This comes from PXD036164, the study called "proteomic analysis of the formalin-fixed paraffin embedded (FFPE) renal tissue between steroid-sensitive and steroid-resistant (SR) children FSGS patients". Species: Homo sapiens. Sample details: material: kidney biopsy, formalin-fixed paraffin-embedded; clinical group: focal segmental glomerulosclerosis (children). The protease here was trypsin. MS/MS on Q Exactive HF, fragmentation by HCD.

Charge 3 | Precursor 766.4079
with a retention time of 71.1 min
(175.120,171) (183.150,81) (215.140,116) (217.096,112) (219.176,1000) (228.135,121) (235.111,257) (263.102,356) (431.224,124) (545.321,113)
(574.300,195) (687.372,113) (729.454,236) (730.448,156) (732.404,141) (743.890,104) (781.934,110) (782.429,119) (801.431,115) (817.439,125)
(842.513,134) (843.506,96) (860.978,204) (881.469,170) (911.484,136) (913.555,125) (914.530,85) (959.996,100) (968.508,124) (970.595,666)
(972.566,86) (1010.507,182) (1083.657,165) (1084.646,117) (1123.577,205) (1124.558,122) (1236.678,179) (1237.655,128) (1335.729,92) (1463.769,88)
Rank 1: FDVNTSAVQVLIEH[+57.0215]IGNLDR
Confidence in the match: 90%
Modified residues: carbamidomethylation on H14; Chemical formula: C100H161N29O33; Monoisotopic mass: 2296.1812 Da; Precursor mass error: +9.0 ppm; Matched intensity: 45%; Backbone bonds with an ion: 15 of 19; Neutral mass: 2296.202 Da; Stretches of unproven order: F1-D2, G16-D19
Identified fragments:
  175.120 y1
  228.135 VQ internal
  235.111 a2
  263.102 b2
  574.300 y5
  687.372 y6
  732.404 y12++
  781.934 y13++
  782.429 y13++ isotope
  817.439 y14++
  860.978 y15++
  881.469 y7
  911.484 y16++
  959.996 y17-NH3++
  968.508 y17++
  1010.507 y8
  1123.577 y9
  1236.678 y10
  1335.729 y11
  1463.769 y12